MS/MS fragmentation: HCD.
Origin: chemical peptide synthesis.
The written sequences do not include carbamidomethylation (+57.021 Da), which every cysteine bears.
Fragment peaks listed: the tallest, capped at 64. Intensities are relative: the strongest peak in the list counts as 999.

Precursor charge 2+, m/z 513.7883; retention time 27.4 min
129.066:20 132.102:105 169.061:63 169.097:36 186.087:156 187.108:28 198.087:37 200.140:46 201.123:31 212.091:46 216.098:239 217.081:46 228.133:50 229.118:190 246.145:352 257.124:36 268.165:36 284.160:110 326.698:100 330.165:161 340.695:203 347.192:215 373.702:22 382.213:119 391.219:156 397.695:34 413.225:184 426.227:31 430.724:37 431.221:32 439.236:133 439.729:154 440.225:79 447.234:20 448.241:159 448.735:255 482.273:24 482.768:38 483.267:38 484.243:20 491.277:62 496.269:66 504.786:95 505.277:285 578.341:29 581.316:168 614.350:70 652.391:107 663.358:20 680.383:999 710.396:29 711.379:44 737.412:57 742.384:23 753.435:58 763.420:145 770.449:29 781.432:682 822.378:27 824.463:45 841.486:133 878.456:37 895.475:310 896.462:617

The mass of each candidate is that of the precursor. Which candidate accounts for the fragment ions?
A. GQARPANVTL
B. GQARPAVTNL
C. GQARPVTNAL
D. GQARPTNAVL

B: GQARPAVTNL. Matching b and y ions: 10 for A, 16 for B, 10 for C and 9 for D.

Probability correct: 0.99
Peak identities: 132.102 (y1) | 169.061 (b2-NH3) | 169.097 (int. PA) | 186.087 (b2) | 198.087 (int. TN-H2O) | 201.123 (int. VT) | 216.098 (int. TN) | 228.133 (y2-H2O) | 229.118 (y2-NH3) | 246.145 (y2) | 257.124 (b3) | 268.165 (int. PAV) | 330.165 (y3-NH3) | 340.695 (b7++) | 347.192 (y3) | 382.213 (b8-H2O++) | 391.219 (b8++) | 413.225 (b4) | 439.236 (b9-H2O++) | 439.729 (b9-NH3++) | 448.241 (b9++) | 504.786 (parent-H2O++) | 505.277 (parent-NH3++) | 581.316 (b6) | 614.350 (y6) | 652.391 (a7) | 663.358 (b7-NH3) | 680.383 (b7) | 753.435 (a8) | 763.420 (b8-H2O) | 770.449 (y7) | 781.432 (b8) | 824.463 (y8-NH3) | 841.486 (y8) | 895.475 (b9)